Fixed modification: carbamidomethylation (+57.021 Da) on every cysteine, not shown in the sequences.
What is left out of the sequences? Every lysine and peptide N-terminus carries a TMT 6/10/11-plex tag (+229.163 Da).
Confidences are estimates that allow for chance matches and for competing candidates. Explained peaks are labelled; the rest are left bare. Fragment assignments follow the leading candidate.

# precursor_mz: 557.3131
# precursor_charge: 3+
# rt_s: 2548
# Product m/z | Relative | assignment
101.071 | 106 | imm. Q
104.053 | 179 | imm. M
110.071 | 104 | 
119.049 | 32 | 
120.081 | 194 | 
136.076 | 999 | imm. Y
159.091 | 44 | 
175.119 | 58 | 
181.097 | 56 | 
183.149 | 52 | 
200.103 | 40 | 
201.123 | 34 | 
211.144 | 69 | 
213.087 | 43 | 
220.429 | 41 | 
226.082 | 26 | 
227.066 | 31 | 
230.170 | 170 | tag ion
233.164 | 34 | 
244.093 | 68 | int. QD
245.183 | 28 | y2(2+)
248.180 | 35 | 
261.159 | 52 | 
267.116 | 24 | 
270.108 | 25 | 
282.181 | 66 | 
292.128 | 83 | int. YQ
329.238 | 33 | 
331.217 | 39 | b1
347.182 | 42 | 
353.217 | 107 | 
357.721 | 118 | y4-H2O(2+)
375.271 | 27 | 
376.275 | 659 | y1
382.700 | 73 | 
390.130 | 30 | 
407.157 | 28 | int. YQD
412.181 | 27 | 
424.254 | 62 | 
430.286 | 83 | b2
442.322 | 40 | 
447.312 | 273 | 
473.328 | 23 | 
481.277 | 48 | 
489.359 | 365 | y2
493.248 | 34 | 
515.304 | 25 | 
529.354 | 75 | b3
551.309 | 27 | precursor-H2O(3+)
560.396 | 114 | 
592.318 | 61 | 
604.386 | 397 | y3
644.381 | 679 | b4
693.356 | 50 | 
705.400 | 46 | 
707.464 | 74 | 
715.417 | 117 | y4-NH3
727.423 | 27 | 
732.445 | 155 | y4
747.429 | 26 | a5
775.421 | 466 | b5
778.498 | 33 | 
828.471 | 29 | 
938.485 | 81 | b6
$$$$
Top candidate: TVVDMYQDLK (prob. 99%)
Calculated mass: 1668.9162 Da | Matched intensity: 68% | Bond coverage: 9 of 9 | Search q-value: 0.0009 | Measured neutral mass: 1668.917 Da

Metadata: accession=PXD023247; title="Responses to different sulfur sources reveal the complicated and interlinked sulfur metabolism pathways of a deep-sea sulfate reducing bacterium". The biological material was derived from Oceanidesulfovibrio marinus. The sample: run type: fraction series; strain: CS1; material: cells. The digestion used trypsin. MS2 spectra: HCD, acquired on Q Exactive Plus.